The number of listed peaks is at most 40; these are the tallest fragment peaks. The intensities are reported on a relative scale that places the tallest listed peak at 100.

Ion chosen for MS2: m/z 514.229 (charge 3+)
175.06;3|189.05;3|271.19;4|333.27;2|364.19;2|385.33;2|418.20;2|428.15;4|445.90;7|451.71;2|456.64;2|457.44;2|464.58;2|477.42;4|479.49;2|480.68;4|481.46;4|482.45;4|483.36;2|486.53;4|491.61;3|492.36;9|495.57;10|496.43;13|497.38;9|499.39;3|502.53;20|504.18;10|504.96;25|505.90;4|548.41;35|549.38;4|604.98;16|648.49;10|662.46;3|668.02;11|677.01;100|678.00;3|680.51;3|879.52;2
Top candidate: GMGSIAAM[Oxidation]EN[Deamidated]GSKDR - very weak, 35%
Measured neutral mass: 1539.665 Da
Explained peaks: 677.01 [y_6], 548.41 [y_10(2+)], 504.96 [y_4], 604.98 [y_11(2+)], 668.02 [y_13-17(2+) or y_13-18(2+)], 504.18 [y_9-17(2+) or y_9-18(2+)], 648.49 [y_12(2+)], 445.90 [b_5], 505.90 [y_4 isotope], 678.00 [y_6 isotope], 175.06 [y_1]

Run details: Synthetic consortia of gut-derived bacteria were grown as single cultures, pairwise cultures and four-member communities in YCFA medium with wheat straw fiber or fructose as the carbon source. Proteomes of cell pellets and supernatants were profiled to test how community partners, versus carbon source, shape each species' protein abundance and functional overlap. Conditions of this sample: medium: YCFA medium. Protein cleavage by trypsin. Fragmentation method: CID. Fragment masses are of low resolution, good to about 0.5 m/z.